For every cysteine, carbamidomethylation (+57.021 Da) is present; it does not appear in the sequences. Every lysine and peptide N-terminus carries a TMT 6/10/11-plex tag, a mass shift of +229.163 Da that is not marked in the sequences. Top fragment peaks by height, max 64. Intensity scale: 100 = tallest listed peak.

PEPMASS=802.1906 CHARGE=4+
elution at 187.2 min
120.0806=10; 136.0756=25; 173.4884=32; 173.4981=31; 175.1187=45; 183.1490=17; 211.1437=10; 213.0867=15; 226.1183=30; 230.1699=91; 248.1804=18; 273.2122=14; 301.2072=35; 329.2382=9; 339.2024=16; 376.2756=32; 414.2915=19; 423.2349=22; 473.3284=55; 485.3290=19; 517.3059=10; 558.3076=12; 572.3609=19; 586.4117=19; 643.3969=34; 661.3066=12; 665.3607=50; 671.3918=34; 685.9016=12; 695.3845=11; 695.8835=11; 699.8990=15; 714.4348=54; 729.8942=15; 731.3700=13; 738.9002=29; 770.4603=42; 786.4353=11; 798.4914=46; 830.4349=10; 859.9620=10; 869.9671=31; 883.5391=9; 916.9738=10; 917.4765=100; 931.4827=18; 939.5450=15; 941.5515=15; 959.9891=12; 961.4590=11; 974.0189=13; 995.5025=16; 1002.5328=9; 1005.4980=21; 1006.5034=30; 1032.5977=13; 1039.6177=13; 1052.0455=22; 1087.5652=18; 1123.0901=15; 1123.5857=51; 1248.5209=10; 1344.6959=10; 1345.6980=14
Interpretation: VEKEETSGASIEDIYANIPDLPK, probability 90%
Molecular formula: C134[13C]12H236N29[15N]3O47
Error: -1.3 ppm
Intensity explained: 32%
Order taken from the database: E2-A9, I11-E12, Y15-I18, P19-D20
Annotated peaks: 917.48 (b13(2+)) | 230.17 (tag ion) | 473.33 (y2) | 798.49 (y5) | 376.28 (y1) | 738.90 (b10(2+)) | 136.08 (Y immonium) | 586.41 (y3) | 729.89 (b10-H2O(2+)) | 974.02 (b14(2+)) | 786.44 (b11-H2O(2+)) | 695.88 (b9(2+) M+1) | 695.38 (b9(2+)) | 859.96 (b12(2+)) | 329.24 (b1)

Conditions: The sample was prepared from Sus scrofa domesticus. Experimental condition: strain: Large White; material: myocardial tissue. Protease for the digest: trypsin. These are HCD spectra acquired on Orbitrap Fusion.